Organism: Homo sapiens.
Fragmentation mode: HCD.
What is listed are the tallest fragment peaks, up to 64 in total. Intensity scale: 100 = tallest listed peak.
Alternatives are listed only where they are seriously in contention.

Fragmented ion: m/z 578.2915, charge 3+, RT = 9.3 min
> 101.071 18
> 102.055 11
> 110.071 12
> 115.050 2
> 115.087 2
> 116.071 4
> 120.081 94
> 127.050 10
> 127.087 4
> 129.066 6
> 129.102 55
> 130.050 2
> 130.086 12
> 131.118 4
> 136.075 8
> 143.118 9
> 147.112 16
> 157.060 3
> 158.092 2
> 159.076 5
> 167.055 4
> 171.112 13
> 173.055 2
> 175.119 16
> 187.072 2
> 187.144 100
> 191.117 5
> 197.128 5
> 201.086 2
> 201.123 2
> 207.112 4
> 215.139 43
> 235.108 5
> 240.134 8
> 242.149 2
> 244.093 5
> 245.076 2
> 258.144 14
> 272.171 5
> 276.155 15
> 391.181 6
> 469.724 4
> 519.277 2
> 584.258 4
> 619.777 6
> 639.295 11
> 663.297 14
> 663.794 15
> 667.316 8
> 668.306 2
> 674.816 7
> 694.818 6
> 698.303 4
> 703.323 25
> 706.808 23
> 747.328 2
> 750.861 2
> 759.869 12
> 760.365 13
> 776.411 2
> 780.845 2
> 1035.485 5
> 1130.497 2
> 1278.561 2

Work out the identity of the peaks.
147.11 [y1 +K], 276.16 [y2 +E], 391.18 [y3 +D], 519.28 [y4 +K], 776.41 [y6 +EK], 639.30 [y11^2], 674.82 [y12^2 +A], 703.32 [y13^2 +G], 759.87 [y14^2 +L], 215.14 [b2 +TL], 129.10 [y1-H2O], 130.09 [y1-NH3], 258.14 [y2-H2O], 694.82 [y13-NH3^2], 750.86 [y14-H2O^2], 197.13 [b2-H2O], 187.14 [a2], 242.15 [internal LGA], 244.09 [internal GGE], 102.06 [immonium E], 760.37 [y14^2 iso1]

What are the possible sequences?
1. TLLGAGGEEEEKKDEK (prob. 0.99)

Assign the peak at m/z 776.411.
The peak at m/z 776.411 is the ion y6, which here means the last 6 residues (EKKDEK), charge 1+.

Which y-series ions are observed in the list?
y1, y2, y3, y4, y6, y11, y12, y13 and y14.